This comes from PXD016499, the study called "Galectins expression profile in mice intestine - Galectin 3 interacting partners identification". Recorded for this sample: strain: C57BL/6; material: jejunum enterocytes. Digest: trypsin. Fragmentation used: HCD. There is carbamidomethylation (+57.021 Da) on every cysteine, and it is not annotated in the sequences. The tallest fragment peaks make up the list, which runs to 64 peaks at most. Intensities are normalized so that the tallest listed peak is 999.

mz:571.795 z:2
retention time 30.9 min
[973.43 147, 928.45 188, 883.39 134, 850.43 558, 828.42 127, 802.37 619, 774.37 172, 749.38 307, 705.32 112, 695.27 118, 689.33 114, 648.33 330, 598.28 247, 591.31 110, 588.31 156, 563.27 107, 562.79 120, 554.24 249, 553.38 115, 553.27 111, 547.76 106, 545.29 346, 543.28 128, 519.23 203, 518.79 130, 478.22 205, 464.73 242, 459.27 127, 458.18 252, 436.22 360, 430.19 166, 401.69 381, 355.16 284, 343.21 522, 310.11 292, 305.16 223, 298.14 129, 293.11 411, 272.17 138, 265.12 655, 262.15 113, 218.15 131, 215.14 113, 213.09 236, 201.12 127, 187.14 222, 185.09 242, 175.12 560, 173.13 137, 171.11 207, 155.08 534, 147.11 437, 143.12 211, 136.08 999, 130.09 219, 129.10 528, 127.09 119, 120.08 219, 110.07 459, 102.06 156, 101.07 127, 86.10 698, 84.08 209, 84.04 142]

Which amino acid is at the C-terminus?
The residue is arginine (R).

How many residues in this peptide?
It contains 12 residues.

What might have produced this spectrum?
1. LTGPGEEAAAAR - confident

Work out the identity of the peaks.
84.04  E-H2O immonium
86.10  L/I immonium
102.06  E immonium
175.12  y1
187.14  a2
215.14  b2
436.22  y9++
459.27  y5
464.73  y10++
562.79  p-H2O++
563.27  p-NH3++
588.31  y6
774.37  y8
928.45  y10

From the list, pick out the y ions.
y1, y5, y6, y8, y9 and y10.

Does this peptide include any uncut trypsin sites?
Count: 0.

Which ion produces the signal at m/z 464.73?
The m/z 464.73 peak is y10++, meaning the last 10 residues (GPGEEAAAAR), charge 2+.